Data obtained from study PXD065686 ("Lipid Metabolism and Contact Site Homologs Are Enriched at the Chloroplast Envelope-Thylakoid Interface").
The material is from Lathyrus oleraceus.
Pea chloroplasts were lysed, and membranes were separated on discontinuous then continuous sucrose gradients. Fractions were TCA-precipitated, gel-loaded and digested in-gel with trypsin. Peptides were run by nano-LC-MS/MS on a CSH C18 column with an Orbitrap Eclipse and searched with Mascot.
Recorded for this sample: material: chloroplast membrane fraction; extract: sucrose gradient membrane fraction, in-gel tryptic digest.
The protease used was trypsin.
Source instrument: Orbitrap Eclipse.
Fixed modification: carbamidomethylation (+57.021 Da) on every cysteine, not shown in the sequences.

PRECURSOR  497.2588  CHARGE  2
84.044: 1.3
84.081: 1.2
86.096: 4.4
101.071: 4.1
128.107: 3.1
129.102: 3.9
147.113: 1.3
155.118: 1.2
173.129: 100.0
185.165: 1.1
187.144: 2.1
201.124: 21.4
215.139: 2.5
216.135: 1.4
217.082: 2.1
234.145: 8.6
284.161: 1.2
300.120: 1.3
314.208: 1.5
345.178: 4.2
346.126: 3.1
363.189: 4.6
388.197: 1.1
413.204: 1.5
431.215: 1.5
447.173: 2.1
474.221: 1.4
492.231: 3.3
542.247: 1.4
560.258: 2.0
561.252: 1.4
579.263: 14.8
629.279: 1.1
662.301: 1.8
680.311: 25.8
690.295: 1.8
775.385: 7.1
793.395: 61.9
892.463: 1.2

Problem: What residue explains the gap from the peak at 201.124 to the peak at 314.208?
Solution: The step is 113.084; leucine or isoleucine (L/I) has residue mass 113.084 and matches it.

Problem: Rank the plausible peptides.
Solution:
#1 TVLTSEESK (secure)

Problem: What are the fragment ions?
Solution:
  84.044 imm(E-H2O)
  84.081 imm(K-NH3)
  86.096 imm(L/I)
  129.102 y1-H2O+
  147.113 y1+
  173.129 a2+
  187.144 int LT-CO
  201.124 b2+
  215.139 int LT
  216.135 y2-H2O+
  217.082 int SE
  234.145 y2+
  314.208 b3+
  345.178 y3-H2O+
  346.126 int SEE
  363.189 y3+
  388.197 y7-H2O++
  431.215 int LTSE
  447.173 int TSEE
  474.221 y4-H2O+
  492.231 y4+
  561.252 y5-H2O+
  579.263 y5+
  662.301 y6-H2O+
  680.311 y6+
  775.385 y7-H2O+
  793.395 y7+
  892.463 y8+